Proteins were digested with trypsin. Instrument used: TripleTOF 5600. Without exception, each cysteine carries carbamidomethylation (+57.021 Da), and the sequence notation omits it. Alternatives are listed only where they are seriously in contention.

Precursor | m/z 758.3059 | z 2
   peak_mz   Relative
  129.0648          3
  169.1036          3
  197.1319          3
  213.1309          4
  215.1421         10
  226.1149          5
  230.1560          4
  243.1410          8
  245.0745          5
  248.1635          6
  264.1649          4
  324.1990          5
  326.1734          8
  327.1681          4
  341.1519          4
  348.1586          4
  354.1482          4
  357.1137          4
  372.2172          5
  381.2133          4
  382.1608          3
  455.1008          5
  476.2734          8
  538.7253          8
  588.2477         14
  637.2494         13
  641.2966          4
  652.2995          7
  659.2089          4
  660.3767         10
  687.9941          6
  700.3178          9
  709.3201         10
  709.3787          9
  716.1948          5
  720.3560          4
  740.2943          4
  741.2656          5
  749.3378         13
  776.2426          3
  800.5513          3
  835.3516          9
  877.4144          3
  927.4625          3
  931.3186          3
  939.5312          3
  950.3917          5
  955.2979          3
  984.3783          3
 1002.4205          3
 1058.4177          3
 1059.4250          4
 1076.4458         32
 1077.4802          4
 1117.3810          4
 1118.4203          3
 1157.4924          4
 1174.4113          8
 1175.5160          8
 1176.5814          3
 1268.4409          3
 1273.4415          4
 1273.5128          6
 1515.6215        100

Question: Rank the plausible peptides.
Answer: EIVGS[Phospho]DDDEDLTK
Match confidence: 99%

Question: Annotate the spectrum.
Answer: y_10-H3PO4 1076.4458; y_11-H3PO4^2 588.2477; y_11^2 637.2494; p-H3PO4^2 709.3201; a_2 215.1421; y_7 835.3516; y_10 1174.4113; y_4 476.2734; y_11-H3PO4 1175.5160; y_10-H3PO4^2 538.7253; y_2 248.1635; y_8 950.3917; b_4-H2O 381.2133; y_9 1117.3810; b_11 1268.4409

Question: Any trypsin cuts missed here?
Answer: Zero missed sites.

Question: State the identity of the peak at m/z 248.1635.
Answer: m/z 248.1635 corresponds to y_2, i.e. the last 2 residues (TK), charge 1+.

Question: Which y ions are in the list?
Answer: y2, y4, y7, y8, y9, y10 and y11.